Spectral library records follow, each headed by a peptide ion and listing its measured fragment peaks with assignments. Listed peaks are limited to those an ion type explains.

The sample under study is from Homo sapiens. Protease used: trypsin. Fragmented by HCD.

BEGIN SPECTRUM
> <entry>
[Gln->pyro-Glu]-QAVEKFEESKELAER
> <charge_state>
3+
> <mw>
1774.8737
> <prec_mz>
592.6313
120.0803:21% = immonium F
143.1176:15% = internal AV-CO
155.0813:16% = a2
171.1126:10% = internal AV
175.1185:63% = y1
215.1383:7% = internal EL-CO
216.1342:25% = internal SK
240.1337:32% = internal EK-H2O
243.1338:7% = internal EL
249.1233:11% = internal FE-CO
254.1496:14% = a3
258.1456:10% = internal EK
277.1178:9% = internal FE
282.1446:11% = b3
304.1618:7% = y2
314.1699:7% = internal ELA
358.1714:7% = y3-NH3
375.1988:30% = y3
405.2131:10% = internal EKF
416.7299:14% = y7^2
488.2812:62% = y4
531.9424:10% = y13^3
536.7628:7% = y9-H2O^2
539.2812:7% = b5
599.3160:8% = y5-H2O
617.3235:100% = y5
619.3062:28% = y10^2
644.8045:12% = b11^2
668.3416:7% = b6-H2O
683.3544:23% = y11^2
686.3476:18% = b6
738.8716:13% = y12-H2O^2
745.4196:14% = y6
815.3953:12% = b7
832.4475:24% = y7
944.4437:7% = b8
961.4936:20% = y8
1090.5345:9% = y9
1237.6078:10% = y10
END SPECTRUM
Confidence: 99%